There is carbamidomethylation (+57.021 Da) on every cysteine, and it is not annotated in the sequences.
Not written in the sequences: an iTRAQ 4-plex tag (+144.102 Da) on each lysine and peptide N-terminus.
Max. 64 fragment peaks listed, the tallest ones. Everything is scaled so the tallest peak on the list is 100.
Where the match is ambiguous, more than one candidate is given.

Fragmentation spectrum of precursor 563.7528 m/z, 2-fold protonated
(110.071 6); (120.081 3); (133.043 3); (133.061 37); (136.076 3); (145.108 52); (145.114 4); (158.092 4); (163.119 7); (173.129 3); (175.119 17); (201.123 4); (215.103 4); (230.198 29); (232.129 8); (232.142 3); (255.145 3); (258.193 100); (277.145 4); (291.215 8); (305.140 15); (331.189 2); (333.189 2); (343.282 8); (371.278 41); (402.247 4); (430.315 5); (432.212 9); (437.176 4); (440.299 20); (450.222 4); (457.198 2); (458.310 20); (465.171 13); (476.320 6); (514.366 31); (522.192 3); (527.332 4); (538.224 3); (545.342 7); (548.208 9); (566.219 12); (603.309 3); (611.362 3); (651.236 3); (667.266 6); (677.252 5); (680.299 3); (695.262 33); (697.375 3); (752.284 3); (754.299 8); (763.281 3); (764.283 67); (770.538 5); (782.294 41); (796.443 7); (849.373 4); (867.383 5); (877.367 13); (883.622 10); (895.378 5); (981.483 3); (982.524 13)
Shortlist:
1) CCTESLVN (confidence 0.99)
Molecular formula: C41[13C]3H75N12[15N]O17S2
Theoretical neutral mass: 1125.4916 Da
Matched intensity: 45%
Bond coverage: 7 of 7
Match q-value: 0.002
Observed mass: 1125.491 Da
Peptide ends: one end was not made by the enzyme
Ion assignments: 133.061 is y1, 232.129 is y2, 305.140 is b1, 465.171 is b2, 566.219 is b3, 695.262 is b4, 782.294 is b5, 895.378 is b6, 215.103 is y2-NH3, 548.208 is b3-H2O, 677.252 is b4-H2O, 764.283 is b5-H2O, 877.367 is b6-H2O, 277.145 is a1, 437.176 is a2, 538.224 is a3, 667.266 is a4, 754.299 is a5, 867.383 is a6, 133.043 is Imm-C(cam), 145.108 is cleaved tag

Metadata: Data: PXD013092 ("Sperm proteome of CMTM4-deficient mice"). The sample was taken from Mus musculus. Experimental condition: material: sperm; itraq mix: Cmtm4 knockout and wild type. Protease used: trypsin. Spectrometer: Q Exactive.